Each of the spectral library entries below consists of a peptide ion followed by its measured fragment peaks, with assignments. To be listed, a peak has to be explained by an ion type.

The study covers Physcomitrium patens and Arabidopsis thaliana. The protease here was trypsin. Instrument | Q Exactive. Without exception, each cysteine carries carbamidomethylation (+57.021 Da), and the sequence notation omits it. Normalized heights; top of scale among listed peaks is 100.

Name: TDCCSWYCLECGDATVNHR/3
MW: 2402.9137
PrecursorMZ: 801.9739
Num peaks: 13
102.055 22 Imm-E
133.043 83 Imm-C(cam)
136.076 34 Imm-Y
159.092 29 Imm-W
175.119 27 y1
217.083 26 b2
312.178 20 y2
426.220 28 y3
697.369 43 y6
869.416 48 y8
1029.455 100 y9
1158.490 43 y10
1271.559 36 y11
P(correct): 0.90

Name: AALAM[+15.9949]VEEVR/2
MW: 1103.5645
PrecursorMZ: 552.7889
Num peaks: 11
115.087 85 a2
143.082 64 b2
175.119 100 y1
256.165 64 b3
274.187 57 y2
403.229 51 y3
532.273 95 y4
631.336 88 y5
714.372 93 y6-CH4SO
778.377 91 y6
849.401 75 y7
P(correct): 0.99